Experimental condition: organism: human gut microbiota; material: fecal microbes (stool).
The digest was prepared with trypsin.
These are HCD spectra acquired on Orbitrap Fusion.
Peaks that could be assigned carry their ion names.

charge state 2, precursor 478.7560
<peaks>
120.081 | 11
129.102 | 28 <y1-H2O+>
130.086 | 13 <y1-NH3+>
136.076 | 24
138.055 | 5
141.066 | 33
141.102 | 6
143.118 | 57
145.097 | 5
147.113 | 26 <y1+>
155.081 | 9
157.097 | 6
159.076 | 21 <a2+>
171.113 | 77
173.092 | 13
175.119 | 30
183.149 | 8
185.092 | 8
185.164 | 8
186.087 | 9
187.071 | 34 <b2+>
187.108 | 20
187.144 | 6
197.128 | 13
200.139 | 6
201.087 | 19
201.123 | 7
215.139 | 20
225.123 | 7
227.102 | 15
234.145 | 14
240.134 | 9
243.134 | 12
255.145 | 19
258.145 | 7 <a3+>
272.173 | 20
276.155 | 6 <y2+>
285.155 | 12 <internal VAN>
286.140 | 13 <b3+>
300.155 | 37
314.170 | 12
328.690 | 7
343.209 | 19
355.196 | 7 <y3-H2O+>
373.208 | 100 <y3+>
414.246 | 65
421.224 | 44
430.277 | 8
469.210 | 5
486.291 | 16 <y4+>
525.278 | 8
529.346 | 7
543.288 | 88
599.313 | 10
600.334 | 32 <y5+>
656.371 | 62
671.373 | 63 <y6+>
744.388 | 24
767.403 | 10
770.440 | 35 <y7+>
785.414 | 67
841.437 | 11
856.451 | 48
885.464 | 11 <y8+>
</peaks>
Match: ADVANLPEK (confident)
Modified residues: none; Molecular formula: C41H69N11O15; Monoisotopic mass: 955.4975 Da; Precursor error: -0.0 ppm; Matched intensity: 29%; Cleavages seen: 8 of 8; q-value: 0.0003; Precursor neutral mass: 955.497 Da
Likely co-fragmented peptide: VAELEAAPR [z=2] - b2+ 171.113, y1+ 175.119, y2+ 272.173, b3+ 300.155, y3+ 343.209, y4+ 414.246, y5+ 543.288, y6+ 656.371, y7+ 785.414, y8+ 856.451